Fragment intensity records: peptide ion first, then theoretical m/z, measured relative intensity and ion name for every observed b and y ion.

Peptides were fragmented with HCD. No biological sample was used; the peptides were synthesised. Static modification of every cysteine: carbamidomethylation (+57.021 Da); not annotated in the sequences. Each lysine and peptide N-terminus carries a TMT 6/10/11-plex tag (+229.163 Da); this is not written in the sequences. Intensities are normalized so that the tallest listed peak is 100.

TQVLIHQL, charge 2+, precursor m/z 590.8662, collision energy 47
#1 132.102: 7 y1+
#2 260.160: 2 y2+
#3 331.218: 17 b1+
#4 397.219: 4 y3+
#5 459.276: 83 b2+
#6 558.345: 100 b3+
#7 671.429: 66 b4+
#8 784.513: 9 b5+

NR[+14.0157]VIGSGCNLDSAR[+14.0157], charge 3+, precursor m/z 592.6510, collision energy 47
#1 189.135: 100 y1+
#2 257.669: 24 b2++
#3 260.172: 10 y2+
#4 307.203: 4 b3++
#5 344.213: 21 b1+
#6 347.204: 94 y3+
#7 363.745: 3 b4++
#8 392.256: 5 b5++
#9 435.772: 4 b6++
#10 462.231: 29 y4+
#11 464.282: 15 b7++
#12 514.330: 4 b2+
#13 544.298: 20 b8++
#14 575.315: 15 y5+
#15 601.319: 35 b9++
#16 657.861: 4 b10++
#17 689.358: 11 y6+
#18 715.375: 8 b11++
#19 849.388: 5 y7+
#20 906.410: 6 y8+
#21 927.557: 5 b7+
#22 993.442: 4 y9+
#23 1050.463: 12 y10+
#24 1163.547: 6 y11+
#25 1201.631: 7 b9+

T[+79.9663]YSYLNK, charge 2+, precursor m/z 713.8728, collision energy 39
#1 376.276: 81 y1+
#2 411.184: 34 b1+
#3 490.319: 100 y2+
#4 603.403: 64 y3+
#5 661.280: 2 b3+
#6 766.466: 30 y4+
#7 853.498: 42 y5+
#8 937.427: 2 b5+
#9 1016.561: 38 y6+
#10 1051.470: 2 b6+

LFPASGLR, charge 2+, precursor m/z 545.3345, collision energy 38
#1 175.119: 83 y1+
#2 288.203: 4 y2+
#3 300.677: 4 y6++
#4 343.254: 93 b1+
#5 345.224: 6 y3+
#6 432.257: 7 y4+
#7 490.323: 100 b2+
#8 503.294: 6 y5+
#9 587.375: 5 b3+
#10 600.346: 75 y6+
#11 658.413: 26 b4+
#12 745.445: 19 b5+
#13 747.415: 69 y7+
#14 802.466: 64 b6+
#15 915.550: 20 b7+

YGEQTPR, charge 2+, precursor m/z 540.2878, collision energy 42
#1 175.119: 60 y1+
#2 272.172: 47 y2+
#3 373.219: 10 y3+
#4 393.234: 35 b1+
#5 450.255: 36 b2+
#6 501.278: 48 y4+
#7 579.298: 100 b3+
#8 687.342: 31 y6+
#9 707.356: 94 b4+
#10 808.404: 23 b5+

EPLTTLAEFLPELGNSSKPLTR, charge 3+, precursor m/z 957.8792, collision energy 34
#1 175.119: 6 y1+
#2 359.213: 62 b1+
#3 486.303: 19 y4+
#4 651.391: 25 y10++
#5 670.397: 6 b4+
#6 764.438: 100 y12++
#7 771.445: 19 b5+
#8 820.980: 12 y13++
#9 884.529: 19 b6+
#10 894.514: 19 y14++
#11 1084.609: 38 b8+
#12 1131.668: 6 y8+
#13 1188.690: 25 y9+
#14 1231.677: 25 b9+
#15 1257.213: 31 y21++
#16 1344.761: 19 b10+
#17 1349.259: 6 b21++
#18 1527.869: 62 y12+